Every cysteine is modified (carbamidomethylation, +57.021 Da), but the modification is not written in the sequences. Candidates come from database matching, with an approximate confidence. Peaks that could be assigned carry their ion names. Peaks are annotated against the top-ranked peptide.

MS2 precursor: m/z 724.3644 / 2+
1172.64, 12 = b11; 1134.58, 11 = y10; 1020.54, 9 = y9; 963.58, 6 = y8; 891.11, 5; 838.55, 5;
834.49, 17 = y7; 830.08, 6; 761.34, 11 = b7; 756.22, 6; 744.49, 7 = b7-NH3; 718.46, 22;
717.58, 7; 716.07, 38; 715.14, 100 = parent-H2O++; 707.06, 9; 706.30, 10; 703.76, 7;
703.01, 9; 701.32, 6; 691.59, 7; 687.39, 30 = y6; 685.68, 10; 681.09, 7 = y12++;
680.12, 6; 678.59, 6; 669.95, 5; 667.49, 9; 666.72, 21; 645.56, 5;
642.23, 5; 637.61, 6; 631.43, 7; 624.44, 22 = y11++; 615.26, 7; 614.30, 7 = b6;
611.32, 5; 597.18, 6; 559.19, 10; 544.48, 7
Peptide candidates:
  SIINGEFPAGWEK, probability 0.99
Calculated mass: 1446.7143 Da
Error: -0.1 ppm
Explained intensity: 49%
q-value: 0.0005
Measured neutral mass: 1446.714 Da
Residues whose order the peaks leave open: P8-W11, E12-K13

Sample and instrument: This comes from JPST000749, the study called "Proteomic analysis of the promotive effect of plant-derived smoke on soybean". Conditions of this sample: organism: Glycine max (soybean). Peptides were generated by digestion with trypsin. MS/MS acquired on LTQ Orbitrap. Fragment masses are of low resolution, good to about 0.5 m/z.